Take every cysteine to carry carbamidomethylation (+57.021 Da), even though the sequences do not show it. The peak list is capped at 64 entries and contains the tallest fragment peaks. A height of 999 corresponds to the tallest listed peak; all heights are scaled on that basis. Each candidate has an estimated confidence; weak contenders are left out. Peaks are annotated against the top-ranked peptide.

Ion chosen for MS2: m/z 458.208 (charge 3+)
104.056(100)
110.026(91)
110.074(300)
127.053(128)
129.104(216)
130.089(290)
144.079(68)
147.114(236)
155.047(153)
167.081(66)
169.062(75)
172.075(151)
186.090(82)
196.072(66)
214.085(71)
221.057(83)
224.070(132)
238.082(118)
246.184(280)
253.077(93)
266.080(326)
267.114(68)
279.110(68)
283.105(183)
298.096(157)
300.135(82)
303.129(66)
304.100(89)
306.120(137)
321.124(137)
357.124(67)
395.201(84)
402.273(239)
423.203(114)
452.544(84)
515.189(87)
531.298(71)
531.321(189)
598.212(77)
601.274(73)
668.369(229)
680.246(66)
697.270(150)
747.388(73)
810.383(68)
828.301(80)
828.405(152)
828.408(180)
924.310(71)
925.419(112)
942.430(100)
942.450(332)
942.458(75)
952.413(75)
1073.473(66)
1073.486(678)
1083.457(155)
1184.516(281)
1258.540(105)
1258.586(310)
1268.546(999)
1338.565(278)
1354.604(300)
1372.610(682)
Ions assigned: 147.114 [y1 +K], 246.184 [y2 +V], 402.273 [y4 +GV], 531.321 [y5 +E], 668.369 [y6 +H], 828.405 [y7 +C], 942.450 [y8 +N], 1073.486 [y9 +M], 601.274 [y10^2+ +Q], 1258.586 [y11 +G], 172.075 [b2 +NG], 300.135 [b3 +Q], 129.104 [y1-H2O], 130.089 [y1-NH3], 810.383 [y7-H2O], 925.419 [y8-NH3], 1184.516 [y10-NH3], 155.047 [b2-NH3], 283.105 [b3-NH3], 144.079 [a2], 452.544 [p-NH3^3+], 186.090 [int(GQ)], 423.203 [int(HEGV)], 104.056 [imm. M], 110.074 [imm. H]
Sequence: NGQMNCHEGVVK
ID confidence: 0.99
Alternative assignments: none
Monoisotopic mass: 1371.6024 Da; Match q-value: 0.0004; Protein match: Ribonuclease 4 (Rnase4, Q9JJH1); Residues: 95-106; Order not fixed by the main ion series: G9-V10

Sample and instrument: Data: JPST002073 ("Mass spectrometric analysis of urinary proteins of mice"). The sample analysed here came from Mus musculus. The proteins were cleaved with trypsin. For these measurements the instrument was TripleTOF 5600.